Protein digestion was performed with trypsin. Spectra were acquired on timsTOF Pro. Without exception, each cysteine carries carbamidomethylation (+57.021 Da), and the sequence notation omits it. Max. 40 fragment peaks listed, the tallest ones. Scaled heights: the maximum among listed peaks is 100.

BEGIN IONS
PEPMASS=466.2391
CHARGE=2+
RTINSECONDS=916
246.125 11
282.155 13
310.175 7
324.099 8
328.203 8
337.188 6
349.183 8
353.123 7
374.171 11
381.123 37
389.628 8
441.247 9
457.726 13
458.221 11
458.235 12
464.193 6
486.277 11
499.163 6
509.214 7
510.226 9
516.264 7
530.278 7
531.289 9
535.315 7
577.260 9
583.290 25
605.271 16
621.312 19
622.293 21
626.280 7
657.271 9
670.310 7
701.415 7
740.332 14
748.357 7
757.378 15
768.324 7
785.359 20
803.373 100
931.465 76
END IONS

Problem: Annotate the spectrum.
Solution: y2 310.18 | y4 583.29 | y6 803.37 | b3 349.18 | b4 509.21 | b5 622.29 | b6 785.36 | b5-NH3 605.27 | b6-NH3 768.32 | prec-NH3^2+ 457.73 | prec 931.47 | int GYC 381.12

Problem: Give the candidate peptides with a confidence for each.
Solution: KGYCLYK [high, 95%]

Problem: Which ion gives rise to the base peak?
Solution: You are looking at y6 at m/z 803.373, which corresponds to the last 6 residues (GYCLYK), charge 1+.

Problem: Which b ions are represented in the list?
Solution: b3, b4, b5 and b6.